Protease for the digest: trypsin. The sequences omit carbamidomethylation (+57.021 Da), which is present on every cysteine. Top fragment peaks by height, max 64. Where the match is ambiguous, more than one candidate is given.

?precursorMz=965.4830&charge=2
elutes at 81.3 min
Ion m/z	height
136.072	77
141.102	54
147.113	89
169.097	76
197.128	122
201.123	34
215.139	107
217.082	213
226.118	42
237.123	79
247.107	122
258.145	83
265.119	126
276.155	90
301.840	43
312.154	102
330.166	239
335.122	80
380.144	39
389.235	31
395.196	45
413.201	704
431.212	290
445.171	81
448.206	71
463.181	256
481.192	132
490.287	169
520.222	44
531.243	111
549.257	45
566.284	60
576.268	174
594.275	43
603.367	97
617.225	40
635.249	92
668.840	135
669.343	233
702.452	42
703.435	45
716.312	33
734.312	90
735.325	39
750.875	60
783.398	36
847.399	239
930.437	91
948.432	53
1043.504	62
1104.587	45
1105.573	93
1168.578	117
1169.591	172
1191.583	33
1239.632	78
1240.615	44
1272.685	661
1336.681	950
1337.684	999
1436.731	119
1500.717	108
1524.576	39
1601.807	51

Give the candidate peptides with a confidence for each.
TDITYPAGFM(+15.99)DVITIEK - firm

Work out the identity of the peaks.
147.11 y1 | 276.16 y2 | 389.24 y3 | 490.29 y4 | 603.37 y5 | 1168.58 y10 | 1239.63 y11 | 1336.68 y12 | 668.84 y12^2+ | 217.08 b2 | 330.17 b3 | 431.21 b4 | 594.28 b5 | 258.15 y2-H2O | 1104.59 y10-CH4SO | 1272.69 y12-CH4SO | 312.15 b3-H2O | 413.20 b4-H2O | 576.27 b5-H2O | 948.43 b9-H2O | 566.28 a5 | 141.10 int PA-CO | 169.10 int PA | 197.13 int IT-H2O | 215.14 int IT | 226.12 int PAG | 237.12 int TY-CO | 247.11 int TY-H2O | 265.12 int TY | 520.22 int PAGFM(+15.99) | 635.25 int PAGFM(+15.99)D | 1337.68 y12 13C